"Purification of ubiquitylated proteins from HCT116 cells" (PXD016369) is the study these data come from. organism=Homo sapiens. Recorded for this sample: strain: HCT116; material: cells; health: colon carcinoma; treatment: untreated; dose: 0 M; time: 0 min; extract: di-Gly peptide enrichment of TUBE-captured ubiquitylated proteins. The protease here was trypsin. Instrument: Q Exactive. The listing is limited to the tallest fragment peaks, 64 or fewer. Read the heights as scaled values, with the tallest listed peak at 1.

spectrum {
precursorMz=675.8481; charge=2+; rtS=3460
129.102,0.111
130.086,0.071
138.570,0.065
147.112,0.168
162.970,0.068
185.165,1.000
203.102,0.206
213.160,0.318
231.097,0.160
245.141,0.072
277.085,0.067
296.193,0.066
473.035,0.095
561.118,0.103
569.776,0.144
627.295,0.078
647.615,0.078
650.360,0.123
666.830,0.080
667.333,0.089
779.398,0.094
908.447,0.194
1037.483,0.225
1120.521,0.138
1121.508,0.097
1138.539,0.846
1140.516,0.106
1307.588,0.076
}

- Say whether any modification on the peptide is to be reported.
  Yep: a diglycine remnant of ubiquitin on K7.

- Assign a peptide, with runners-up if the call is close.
  VITEEEK[GG]NFK (99%)

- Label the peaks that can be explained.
  129.102 is y1-H2O, 130.086 is y1-NH3, 147.112 is y1, 185.165 is a2, 203.102 is internal-TE-CO, 213.160 is b2, 231.097 is internal-TE, 296.193 is b3-H2O, 569.776 is y8²⁺, 650.360 is y4, 666.830 is precursor-H2O²⁺, 667.333 is precursor-NH3²⁺, 779.398 is y5, 908.447 is y6, 1037.483 is y7, 1120.521 is y8-H2O, 1121.508 is y8-NH3, 1138.539 is y8

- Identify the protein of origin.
  Large ribosomal subunit protein eL13 (RPL13, P26373), residues 168 to 177.